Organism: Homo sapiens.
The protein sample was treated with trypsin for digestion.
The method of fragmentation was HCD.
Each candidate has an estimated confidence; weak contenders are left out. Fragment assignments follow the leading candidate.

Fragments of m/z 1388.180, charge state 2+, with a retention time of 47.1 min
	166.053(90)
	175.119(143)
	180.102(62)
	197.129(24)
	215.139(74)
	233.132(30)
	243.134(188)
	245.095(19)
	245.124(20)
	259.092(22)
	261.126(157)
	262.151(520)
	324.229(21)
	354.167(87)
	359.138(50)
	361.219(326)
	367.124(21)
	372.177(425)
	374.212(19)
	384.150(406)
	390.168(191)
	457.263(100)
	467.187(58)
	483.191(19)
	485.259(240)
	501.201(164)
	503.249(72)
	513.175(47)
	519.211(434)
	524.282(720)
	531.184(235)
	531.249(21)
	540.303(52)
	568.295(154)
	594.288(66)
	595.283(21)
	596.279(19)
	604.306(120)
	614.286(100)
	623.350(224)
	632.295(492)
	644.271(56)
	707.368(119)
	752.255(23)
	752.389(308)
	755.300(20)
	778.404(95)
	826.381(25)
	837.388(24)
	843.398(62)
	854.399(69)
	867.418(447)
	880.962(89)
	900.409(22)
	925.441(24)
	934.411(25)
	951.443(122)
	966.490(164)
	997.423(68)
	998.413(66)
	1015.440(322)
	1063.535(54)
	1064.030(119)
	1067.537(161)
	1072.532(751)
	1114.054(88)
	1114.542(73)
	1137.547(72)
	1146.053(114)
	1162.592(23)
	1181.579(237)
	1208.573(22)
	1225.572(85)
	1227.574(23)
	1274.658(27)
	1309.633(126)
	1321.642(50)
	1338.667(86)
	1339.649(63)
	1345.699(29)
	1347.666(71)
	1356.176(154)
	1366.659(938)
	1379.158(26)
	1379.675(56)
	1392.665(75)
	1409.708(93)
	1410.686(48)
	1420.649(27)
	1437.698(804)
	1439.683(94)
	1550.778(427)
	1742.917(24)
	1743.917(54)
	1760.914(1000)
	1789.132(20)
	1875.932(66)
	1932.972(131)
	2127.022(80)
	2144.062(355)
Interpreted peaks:
- y1, 175.119
- a2, 215.139
- int(IM[Oxidation]-CO), 233.132
- b2, 243.134
- int(M[Oxidation]P), 245.095
- y2-NH3, 245.124
- int(EE), 259.092
- int(IM[Oxidation]), 261.126
- y2, 262.151
- int(PLL), 324.229
- b3-H2O, 354.167
- int(M[Oxidation]PN), 359.138
- y3, 361.219
- b3, 372.177
- int(PNGD), 384.150
- int(EIM[Oxidation]), 390.168
- a4, 457.263
- b4, 485.259
- int(EEIM[Oxidation]), 519.211
- y4, 524.282
- b5-CH4SO, 568.295
- int(PNGDPL), 594.288
- b5-H2O, 614.286
- y5, 623.350
- b5, 632.295
- y6, 752.389
- b7, 843.398
- y7, 867.418
- y16++, 880.962
- b8, 900.409
- b9-CH4SO, 951.443
- y8, 966.490
- b9-H2O, 997.423
- b9-NH3, 998.413
- b9, 1015.440
- y20-H2O++, 1063.535
- y20-NH3++, 1064.030
- y9, 1067.537
- y20++, 1072.532
- y21-CH4SO++, 1114.054
- y21-NH3++, 1137.547
- y21++, 1146.053
- y10, 1181.579
- b11, 1225.572
- b12-CH4SO, 1274.658
- y11, 1309.633
- b12-NH3, 1321.642
- b12, 1338.667
- b13-CH4SO, 1345.699
- precursor-CH4SO++, 1356.176
- y12, 1366.659
- precursor-NH3++, 1379.675
- b13-NH3, 1392.665
- b13, 1409.708
- y13, 1437.698
- y14, 1550.778
- y16-H2O, 1742.917
- y16, 1760.914
- y17, 1875.932
- y18, 1932.972
- y20-NH3, 2127.022
- y20, 2144.062
Proposed sequence: IEEIM[Oxidation]PNGDPLLAGQNTVDEVYVSR (confident, 99%)
Intensity explained: 86%
Bonds covered: 21 of 24
From protein: Signal transducer and activator of transcription 2 (STAT2, P52630)
Protein positions: 812-836
Species: Homo sapiens
Order not fixed by the main ion series: I1-E2, P6-N7, P10-L11